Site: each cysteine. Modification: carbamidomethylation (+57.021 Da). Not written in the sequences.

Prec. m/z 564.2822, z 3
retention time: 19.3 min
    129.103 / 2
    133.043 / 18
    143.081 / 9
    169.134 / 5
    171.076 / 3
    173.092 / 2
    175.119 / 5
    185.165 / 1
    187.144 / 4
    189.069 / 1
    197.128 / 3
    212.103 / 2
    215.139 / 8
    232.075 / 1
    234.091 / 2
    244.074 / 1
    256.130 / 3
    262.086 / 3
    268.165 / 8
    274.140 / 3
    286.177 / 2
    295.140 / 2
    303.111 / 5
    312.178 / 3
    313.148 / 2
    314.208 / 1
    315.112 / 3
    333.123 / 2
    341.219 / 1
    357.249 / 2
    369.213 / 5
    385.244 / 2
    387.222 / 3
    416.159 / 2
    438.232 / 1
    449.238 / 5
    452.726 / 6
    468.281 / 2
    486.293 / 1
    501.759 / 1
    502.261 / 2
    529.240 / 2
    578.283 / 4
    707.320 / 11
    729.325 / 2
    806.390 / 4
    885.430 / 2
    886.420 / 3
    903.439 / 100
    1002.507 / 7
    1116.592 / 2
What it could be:
1. AACTATLVPVEEHHR	very high, 99%
Mods: only the fixed ones
Chemical formula: C71H115N23O23S
Calculated mass: 1689.8257 Da
Mass error: -0.5 ppm
Share of listed intensity explained: 85%
Organism: Sordaria macrospora
Observed mass: 1689.825 Da
Order taken from the database: T4-L7
Interpreted peaks:
| m/z | ion |
|---|---|
| 133.043 | immonium C(cam) |
| 143.081 | b2 |
| 169.134 | int VP-28 |
| 173.092 | int TA |
| 175.119 | y1 |
| 187.144 | int TL-28 |
| 197.128 | int VP |
| 215.139 | int TL |
| 232.075 | int AC |
| 234.091 | int CT-28 |
| 244.074 | int CT-18 |
| 256.130 | int TAT-18 |
| 262.086 | int CT |
| 268.165 | int ATL-18 |
| 274.140 | int TAT |
| 286.177 | int ATL |
| 303.111 | b3 |
| 312.178 | y2 |
| 314.208 | int TLV |
| 315.112 | int ACT-18 |
| 333.123 | int ACT |
| 385.244 | int ATLV |
| 387.222 | int TATL |
| 449.238 | y3 |
| 501.759 | y8^2 |
| 578.283 | y4 |
| 707.320 | y5 |
| 806.390 | y6 |
| 885.430 | y7-18 |
| 886.420 | y7-17 |
| 903.439 | y7 |
| 1002.507 | y8 |

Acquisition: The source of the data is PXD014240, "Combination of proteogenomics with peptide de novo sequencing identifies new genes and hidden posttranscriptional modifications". The analysed material came from Sordaria macrospora. Conditions of this sample: strain: R19027 (wild type); genotype: wild type; genome: PRJNA391581; material: mycelium; time: 7 days; medium: BMM liquid medium; method: trypsin digestion, pH 8. enzyme=trypsin.